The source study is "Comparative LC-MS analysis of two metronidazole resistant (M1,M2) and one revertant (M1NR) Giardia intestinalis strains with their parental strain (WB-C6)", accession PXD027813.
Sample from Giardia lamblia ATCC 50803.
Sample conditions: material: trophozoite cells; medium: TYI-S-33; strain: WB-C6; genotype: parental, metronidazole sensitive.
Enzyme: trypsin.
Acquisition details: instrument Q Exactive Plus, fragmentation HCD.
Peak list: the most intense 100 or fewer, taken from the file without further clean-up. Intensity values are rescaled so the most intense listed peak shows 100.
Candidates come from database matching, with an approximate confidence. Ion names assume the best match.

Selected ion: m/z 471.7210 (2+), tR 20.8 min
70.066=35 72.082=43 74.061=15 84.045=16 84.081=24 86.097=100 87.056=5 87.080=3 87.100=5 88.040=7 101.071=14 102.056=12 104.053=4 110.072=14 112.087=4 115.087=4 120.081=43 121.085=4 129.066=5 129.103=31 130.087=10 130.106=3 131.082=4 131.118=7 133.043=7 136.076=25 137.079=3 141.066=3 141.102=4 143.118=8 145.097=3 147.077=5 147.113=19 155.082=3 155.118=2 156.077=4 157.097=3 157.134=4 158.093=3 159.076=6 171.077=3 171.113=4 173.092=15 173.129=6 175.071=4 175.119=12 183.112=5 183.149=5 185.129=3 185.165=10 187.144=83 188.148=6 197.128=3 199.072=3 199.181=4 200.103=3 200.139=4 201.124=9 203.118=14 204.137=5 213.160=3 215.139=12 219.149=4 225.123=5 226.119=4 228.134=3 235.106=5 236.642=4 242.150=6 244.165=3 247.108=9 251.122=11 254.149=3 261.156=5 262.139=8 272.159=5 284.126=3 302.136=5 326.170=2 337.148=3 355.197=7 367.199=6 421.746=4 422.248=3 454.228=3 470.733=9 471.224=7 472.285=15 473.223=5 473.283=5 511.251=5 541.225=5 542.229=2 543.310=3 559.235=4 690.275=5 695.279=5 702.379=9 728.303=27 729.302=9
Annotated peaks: 147.113 y1 | 204.137 y2 | 367.199 y3 | 454.228 y4 | 511.251 y5 | 728.303 y7 | 215.139 b2 | 272.159 b3 | 129.103 y1-18 | 130.087 y1-17 | 197.128 b2-18 | 254.149 b3-18 | 74.061 a1 | 187.144 a2 | 244.165 a3 | 84.081 immonium K-17 | 86.097 immonium L/I | 133.043 immonium C(cam) | 136.076 immonium Y | 87.100 immonium L/I isotope | 130.106 y1-18 isotope | 137.079 immonium Y isotope | 188.148 a2 isotope | 729.302 y7 isotope
Plausible peptides:
1. TIGC(+57.02)GSYGK - 0.90
Molecular formula: C39H63N11O14S
Calculated mass: 941.4277 Da
Matched intensity: 43%
Cleavages seen: 7 of 8
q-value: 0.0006
Protein match: Aldehyde-alcohol dehydrogenase (GL50803_0093358, A8B3J7)
Position in protein: 436-444
Observed mass: 941.427 Da
Termini: one end was not made by the enzyme